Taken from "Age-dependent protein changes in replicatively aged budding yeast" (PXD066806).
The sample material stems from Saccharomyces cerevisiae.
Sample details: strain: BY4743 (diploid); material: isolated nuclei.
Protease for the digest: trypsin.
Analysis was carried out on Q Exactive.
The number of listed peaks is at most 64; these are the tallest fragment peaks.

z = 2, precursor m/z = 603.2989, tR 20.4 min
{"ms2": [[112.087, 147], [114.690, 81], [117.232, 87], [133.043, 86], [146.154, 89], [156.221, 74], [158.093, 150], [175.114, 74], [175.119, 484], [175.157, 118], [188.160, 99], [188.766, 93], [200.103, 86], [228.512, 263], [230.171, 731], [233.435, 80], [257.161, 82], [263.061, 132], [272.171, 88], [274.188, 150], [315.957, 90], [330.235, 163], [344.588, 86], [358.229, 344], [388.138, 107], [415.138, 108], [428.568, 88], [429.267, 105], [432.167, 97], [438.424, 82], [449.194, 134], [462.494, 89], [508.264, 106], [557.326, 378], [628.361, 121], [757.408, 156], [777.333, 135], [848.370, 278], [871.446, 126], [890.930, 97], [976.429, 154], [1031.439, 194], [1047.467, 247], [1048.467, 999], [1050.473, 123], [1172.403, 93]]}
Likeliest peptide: [+229.1629]-QAQAENC[+57.0215]R
Reliability: 0.99
Other contenders: nothing close
Modified residues: a TMT 6/10/11-plex tag on the N-terminus and carbamidomethylation on C7; Elemental formula: C44[13C]4H81N16[15N]O17S; Calculated mass: 1204.5822 Da; Explained intensity: 46%; Bond coverage: 7 of 7; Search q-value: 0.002; Protein: Protein SSO2 (SSO2, P39926); Position in protein: 116-123; Species: Saccharomyces cerevisiae; Neutral mass: 1204.583 Da; Residues whose order the peaks leave open: none
Fragment ions:
mz,ion
175.119,y1 +R
449.194,y3 +NC[+57.0215]
777.333,y6 +QAE
848.370,y7 +A
358.229,b1 +[+229.1629]-Q
429.267,b2 +A
557.326,b3 +Q
628.361,b4 +A
757.408,b5 +E
871.446,b6 +N
158.093,y1-NH3
432.167,y3-NH3
330.235,a1
112.087,immonium R-NH3
133.043,immonium C(cam)
230.171,intact tag